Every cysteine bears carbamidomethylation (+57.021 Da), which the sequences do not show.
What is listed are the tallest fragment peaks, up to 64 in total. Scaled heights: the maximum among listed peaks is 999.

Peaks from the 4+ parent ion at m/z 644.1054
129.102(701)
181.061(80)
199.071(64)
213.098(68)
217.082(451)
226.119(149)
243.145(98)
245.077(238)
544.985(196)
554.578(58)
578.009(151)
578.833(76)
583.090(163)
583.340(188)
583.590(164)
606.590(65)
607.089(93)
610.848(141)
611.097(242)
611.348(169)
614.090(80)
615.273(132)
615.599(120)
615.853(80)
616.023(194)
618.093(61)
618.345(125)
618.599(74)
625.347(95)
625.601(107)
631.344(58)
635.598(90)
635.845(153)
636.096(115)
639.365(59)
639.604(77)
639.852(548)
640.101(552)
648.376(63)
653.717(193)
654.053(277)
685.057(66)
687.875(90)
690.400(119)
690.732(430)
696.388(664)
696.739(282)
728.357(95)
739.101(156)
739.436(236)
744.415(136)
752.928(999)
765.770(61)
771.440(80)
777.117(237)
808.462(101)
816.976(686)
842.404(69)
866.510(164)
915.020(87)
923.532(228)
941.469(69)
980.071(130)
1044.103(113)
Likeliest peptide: DENKQLNVKLNNGRVANLRIAHG
Certainty: 99%
Formula: C108H185N39O34
Share of listed intensity explained: 67%
Bond coverage: 11 of 22
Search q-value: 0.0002
Order not shown by the fragments: D1-E2, N12-A21, H22-G23
Peaks accounted for:
213.098 y2
217.082 a2
243.145 int(NK)
245.077 b2
544.985 y15+++
554.578 y20++++
578.009 y16+++
583.090 y21++++
583.340 y21++++ 13C
583.590 y21++++ 13C2
615.273 b5
616.023 y17+++
639.365 y12++
639.604 parent-H2O++++
639.852 parent-NH3++++
640.101 parent-NH3++++ 13C
653.717 y18+++
654.053 y18+++ 13C
687.875 y13-NH3++
696.388 y13++
728.357 b6
739.101 y20+++
739.436 y20+++ 13C
744.415 y14-NH3++
752.928 y14++
777.117 y21+++
808.462 y15-NH3++
816.976 y15++
842.404 b7
866.510 y16++
915.020 y17-NH3++
923.532 y17++
941.469 b8
980.071 y18++
1044.103 y19++

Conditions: Digestion: Asp-N. Run on Orbitrap Exploris 480, fragmented with HCD.